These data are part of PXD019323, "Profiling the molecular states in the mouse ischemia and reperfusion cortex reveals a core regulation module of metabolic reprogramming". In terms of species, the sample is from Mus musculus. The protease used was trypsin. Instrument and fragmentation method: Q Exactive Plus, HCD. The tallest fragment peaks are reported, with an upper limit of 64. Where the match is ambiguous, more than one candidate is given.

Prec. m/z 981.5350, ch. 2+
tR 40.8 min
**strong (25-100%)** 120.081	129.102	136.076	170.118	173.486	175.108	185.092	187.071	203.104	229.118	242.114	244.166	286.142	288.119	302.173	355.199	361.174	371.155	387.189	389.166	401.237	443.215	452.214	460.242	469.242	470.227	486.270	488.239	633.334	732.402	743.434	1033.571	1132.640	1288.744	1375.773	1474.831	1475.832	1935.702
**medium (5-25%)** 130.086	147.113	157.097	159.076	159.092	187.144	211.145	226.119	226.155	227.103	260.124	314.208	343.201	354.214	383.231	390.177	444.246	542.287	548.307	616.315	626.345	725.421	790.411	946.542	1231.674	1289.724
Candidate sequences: {"TTGEVVSGVVSK[+86.0368]VFNQPK": "highly likely"}
Theoretical neutral mass: 1961.0470 Da; Mass error: +4.3 ppm; Share of listed intensity explained: 77%; Taxon: Mus musculus; Neutral mass: 1961.055 Da; Order not shown by the fragments: G8-V9, N15-Q16
Assignments:
  120.08 imm F
  129.10 y1-H2O
  130.09 y1-NH3
  147.11 y1
  157.10 internal-GV
  159.08 internal-TG
  175.11 a2
  185.09 b2-H2O
  187.07 internal-GE
  203.10 b2
  226.12 internal-QP
  226.16 y2-H2O
  229.12 internal-EV
  242.11 b3-H2O
  244.17 y2
  260.12 b3
  286.14 internal-GEV
  288.12 internal-TGE
  302.17 internal-SK[+86.0368]
  314.21 internal-K[+86.0368]V
  343.20 internal-VVSG
  354.21 y3-H2O
  355.20 y3-NH3
  361.17 a4
  371.16 b4-H2O
  387.19 internal-TGEV
  389.17 b4
  390.18 internal-FNQ
  460.24 a5
  469.24 y4-NH3
  470.23 b5-H2O
  486.27 y4
  488.24 b5
  548.31 internal-SK[+86.0368]VF
  616.32 y5-NH3
  633.33 y5
  732.40 y6
  946.54 y7
  1033.57 y8
  1132.64 y9
  1288.74 y11
  1375.77 y12
  1474.83 y13
  1475.83 y13 M+1